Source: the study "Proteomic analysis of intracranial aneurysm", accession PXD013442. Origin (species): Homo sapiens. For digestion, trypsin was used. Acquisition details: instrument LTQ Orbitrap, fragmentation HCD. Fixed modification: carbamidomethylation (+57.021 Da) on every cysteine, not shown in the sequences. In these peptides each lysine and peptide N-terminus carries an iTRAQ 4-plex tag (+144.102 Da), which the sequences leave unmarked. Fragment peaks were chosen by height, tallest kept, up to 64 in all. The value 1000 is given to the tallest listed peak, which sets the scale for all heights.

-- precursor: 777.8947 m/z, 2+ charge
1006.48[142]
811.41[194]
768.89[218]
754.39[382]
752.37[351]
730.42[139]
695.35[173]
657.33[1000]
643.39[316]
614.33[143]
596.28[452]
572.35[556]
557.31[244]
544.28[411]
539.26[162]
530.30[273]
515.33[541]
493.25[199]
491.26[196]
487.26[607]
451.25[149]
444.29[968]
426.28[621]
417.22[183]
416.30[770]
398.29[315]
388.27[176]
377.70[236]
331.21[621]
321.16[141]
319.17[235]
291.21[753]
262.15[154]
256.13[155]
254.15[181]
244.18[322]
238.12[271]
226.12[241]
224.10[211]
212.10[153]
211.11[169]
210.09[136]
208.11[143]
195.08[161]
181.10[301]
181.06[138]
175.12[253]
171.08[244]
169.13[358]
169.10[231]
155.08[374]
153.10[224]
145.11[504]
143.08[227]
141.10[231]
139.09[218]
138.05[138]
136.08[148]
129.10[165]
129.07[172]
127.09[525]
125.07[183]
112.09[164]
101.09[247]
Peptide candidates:
1. VSLAGACGVGGYGSR | 99%
Organism: Homo sapiens
Precursor neutral mass: 1553.775 Da
Order taken from the database: G11-Y12
Interpreted peaks: 175.12 y1 | 262.15 y2 | 319.17 y3 | 539.26 y5 | 596.28 y6 | 695.35 y7 | 752.37 y8 | 244.18 b1 | 331.21 b2 | 444.29 b3 | 515.33 b4 | 572.35 b5 | 643.39 b6 | 426.28 b3-H2O | 416.30 a3 | 768.89 prec-H2O++ | 112.09 imm(R-NH3) | 136.08 imm(Y) | 145.11 intact tag